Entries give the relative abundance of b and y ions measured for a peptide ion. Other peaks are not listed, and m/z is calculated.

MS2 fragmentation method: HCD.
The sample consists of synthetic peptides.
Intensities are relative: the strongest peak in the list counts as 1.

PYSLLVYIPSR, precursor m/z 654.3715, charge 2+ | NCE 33
175.119 ... 0.202 <y1>
261.123 ... 0.352 <b2>
348.155 ... 0.417 <b3>
359.204 ... 0.248 <y3>
461.239 ... 0.126 <b4>
472.288 ... 0.145 <y4>
574.324 ... 0.110 <b5>
635.351 ... 0.634 <y5>
734.420 ... 0.795 <y6>
847.504 ... 0.684 <y7>
960.588 ... 0.271 <y8>
1047.620 ... 1.000 <y9>
1210.683 ... 0.318 <y10>

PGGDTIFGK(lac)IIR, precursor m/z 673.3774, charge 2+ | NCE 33
155.081 ... 0.159 <b2>
175.119 ... 0.145 <y1>
212.103 ... 0.142 <b3>
288.203 ... 0.058 <y2>
327.130 ... 0.474 <b4>
401.287 ... 0.065 <y3>
403.250 ... 0.005 <y6 2+>
428.178 ... 0.122 <b5>
510.316 ... 0.011 <y8 2+>
541.262 ... 0.063 <b6>
601.403 ... 0.049 <y4>
658.425 ... 0.414 <y5>
688.330 ... 0.023 <b7>
805.493 ... 1.000 <y6>
918.577 ... 0.364 <y7>
945.468 ... 0.022 <b9>
1019.625 ... 0.428 <y8>
1058.552 ... 0.012 <b10>
1134.652 ... 0.102 <y9>
1171.636 ... 0.006 <b11>
1191.673 ... 0.293 <y10>
1248.695 ... 0.776 <y11>

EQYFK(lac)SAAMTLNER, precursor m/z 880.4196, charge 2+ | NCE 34
175.119 ... 0.273 <y1>
258.108 ... 0.376 <b2>
304.162 ... 0.048 <y2>
418.204 ... 0.095 <y3>
421.172 ... 0.117 <b3>
531.289 ... 0.086 <y4>
632.336 ... 0.189 <y5>
763.377 ... 0.236 <y6>
834.414 ... 0.286 <y7>
905.451 ... 0.303 <y8>
992.483 ... 1.000 <y9>
1192.599 ... 0.427 <y10>
1339.667 ... 0.288 <y11>
1502.731 ... 0.203 <y12>

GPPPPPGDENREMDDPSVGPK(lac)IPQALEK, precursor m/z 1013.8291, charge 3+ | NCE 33
147.113 ... 0.100 <y1>
155.081 ... 1.000 <b2>
252.134 ... 0.294 <b3>
349.187 ... 0.149 <b4>
389.239 ... 0.053 <y3>
460.277 ... 0.068 <y4>
685.388 ... 0.806 <y6>
963.480 ... 0.073 <y17 2+>
1095.641 ... 0.065 <y9>
1152.662 ... 0.202 <y10>
1251.731 ... 0.055 <y11>
1297.624 ... 0.121 <y23 2+>
1346.150 ... 0.240 <y24 2+>
1394.677 ... 0.284 <y25 2+>
1435.816 ... 0.523 <y13>
1443.203 ... 0.121 <y26 2+>

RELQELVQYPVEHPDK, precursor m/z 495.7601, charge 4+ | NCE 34
147.113 ... 0.086 <y1>
262.140 ... 0.059 <y2>
264.150 ... 0.044 <b4 2+>
286.151 ... 0.085 <b2>
328.672 ... 0.042 <b5 2+>
359.193 ... 0.303 <y3>
362.685 ... 0.010 <y6 2+>
385.214 ... 0.007 <b6 2+>
399.235 ... 0.220 <b3>
411.211 ... 0.326 <y7 2+>
492.743 ... 0.076 <y8 2+>
496.251 ... 0.184 <y4>
527.294 ... 0.307 <b4>
606.306 ... 0.005 <y10 2+>
625.294 ... 0.102 <y5>
656.336 ... 1.000 <b5>
724.362 ... 0.132 <y6>
769.420 ... 0.346 <b6>
821.415 ... 0.612 <y7>
868.489 ... 0.052 <b7>
984.479 ... 0.187 <y8>
996.547 ... 0.026 <b8>
1112.537 ... 0.012 <y9>

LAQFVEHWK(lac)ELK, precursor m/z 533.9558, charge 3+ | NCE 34
147.113 ... 0.768 <y1>
185.128 ... 0.741 <b2>
260.197 ... 0.673 <y2>
313.187 ... 0.072 <b3>
389.239 ... 0.160 <y3>
456.751 ... 0.450 <y6 2+>
521.272 ... 0.264 <y7 2+>
570.806 ... 0.351 <y8 2+>
589.356 ... 0.480 <y4>
644.340 ... 0.708 <y9 2+>
708.370 ... 0.088 <y10 2+>
743.888 ... 0.353 <y11 2+>
775.435 ... 0.902 <y5>
912.494 ... 0.903 <y6>
1041.536 ... 1.000 <y7>
1140.605 ... 0.404 <y8>
1287.673 ... 0.407 <y9>

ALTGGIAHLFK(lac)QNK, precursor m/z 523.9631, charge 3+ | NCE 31
131.081 ... 0.046 <y2 2+>
147.113 ... 0.180 <y1>
185.128 ... 0.713 <b2>
195.111 ... 0.003 <y3 2+>
261.156 ... 0.213 <y2>
286.176 ... 0.043 <b3>
295.169 ... 0.001 <y4 2+>
343.198 ... 0.006 <b4>
389.214 ... 0.050 <y3>
400.219 ... 0.053 <b5>
425.245 ... 0.033 <y6 2+>
491.279 ... 0.008 <b10 2+>
493.775 ... 0.089 <y7 2+>
529.293 ... 0.180 <y8 2+>
584.340 ... 0.005 <b7>
585.835 ... 0.025 <y9 2+>
589.330 ... 0.139 <y4>
591.338 ... 0.028 <b11 2+>
614.346 ... 0.246 <y10 2+>
642.857 ... 0.511 <y11 2+>
693.380 ... 1.000 <y12 2+>
736.399 ... 0.307 <y5>
749.922 ... 0.017 <y13 2+>
849.483 ... 0.274 <y6>
981.552 ... 0.011 <b10>
986.542 ... 0.167 <y7>
1057.579 ... 0.164 <y8>
1170.663 ... 0.003 <y9>
1227.684 ... 0.003 <y10>

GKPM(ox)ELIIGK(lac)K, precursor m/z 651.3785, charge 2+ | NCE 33
147.113 ... 0.104 <y1>
186.124 ... 0.141 <b2>
283.176 ... 0.006 <b3>
347.229 ... 0.080 <y2>
404.250 ... 0.225 <y3>
510.294 ... 0.013 <y8 2+>
517.334 ... 0.191 <y4>
558.820 ... 1.000 <y9 2+>
622.868 ... 0.022 <y10 2+>
630.419 ... 0.115 <y5>
672.339 ... 0.017 <b6>
743.503 ... 0.095 <y6>
785.423 ... 0.027 <b7>
872.545 ... 0.207 <y7>
898.507 ... 0.029 <b8>
1019.581 ... 0.093 <y8>
1116.633 ... 0.208 <y9>
1155.644 ... 0.006 <b10>

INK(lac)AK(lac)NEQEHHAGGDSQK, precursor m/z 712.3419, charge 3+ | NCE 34
147.113 ... 0.196 <y1>
181.605 ... 0.167 <y3 2+>
228.134 ... 0.184 <b2>
362.203 ... 0.419 <y3>
428.250 ... 0.597 <b3>
591.273 ... 0.233 <y6>
662.310 ... 0.212 <y7>
718.811 ... 0.354 <y13 2+>
799.369 ... 0.283 <y8>
818.869 ... 0.521 <y14 2+>
854.388 ... 1.000 <y15 2+>
936.428 ... 0.204 <y9>
954.446 ... 0.348 <y16 2+>
1011.467 ... 0.156 <y17 2+>